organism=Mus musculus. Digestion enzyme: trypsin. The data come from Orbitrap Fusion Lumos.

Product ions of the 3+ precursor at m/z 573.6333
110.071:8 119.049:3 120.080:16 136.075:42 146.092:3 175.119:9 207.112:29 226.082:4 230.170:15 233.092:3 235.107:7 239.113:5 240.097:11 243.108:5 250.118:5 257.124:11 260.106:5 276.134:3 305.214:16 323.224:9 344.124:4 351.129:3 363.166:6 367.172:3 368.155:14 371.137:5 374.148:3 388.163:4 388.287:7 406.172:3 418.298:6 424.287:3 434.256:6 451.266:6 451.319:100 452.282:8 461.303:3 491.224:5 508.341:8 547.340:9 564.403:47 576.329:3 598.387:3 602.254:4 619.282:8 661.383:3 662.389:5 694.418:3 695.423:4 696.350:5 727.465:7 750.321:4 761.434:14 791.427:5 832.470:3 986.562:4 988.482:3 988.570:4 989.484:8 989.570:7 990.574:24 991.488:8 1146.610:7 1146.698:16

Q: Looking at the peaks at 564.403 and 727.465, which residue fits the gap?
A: The observed gap, 163.062, agrees with the residue mass of tyrosine (Y), 163.063.

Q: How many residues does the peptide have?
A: The peptide is 11 residues long.

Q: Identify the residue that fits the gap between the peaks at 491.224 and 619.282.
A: A gap of 128.058 fits glutamine (Q), residue mass 128.059.

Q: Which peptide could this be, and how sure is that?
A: SFQQQMQNYLK[+304.2071] - 0.99

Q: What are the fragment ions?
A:
mz,ion
451.319,y1 +K[+304.2071]
564.403,y2 +L
727.465,y3 +Y
235.107,b2 +SF
363.166,b3 +Q
491.224,b4 +Q
619.282,b5 +Q
750.321,b6 +M
602.254,b5-NH3
207.112,a2
243.108,int. QN
257.124,int. QQ
260.106,int. QM
276.134,int. FQ
374.148,int. MQN
388.163,int. QQM
406.172,int. QNY
120.080,F immonium
136.075,Y immonium
305.214,cleaved tag

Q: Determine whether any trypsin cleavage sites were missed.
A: It has none.

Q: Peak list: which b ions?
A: b2, b3, b4, b5 and b6.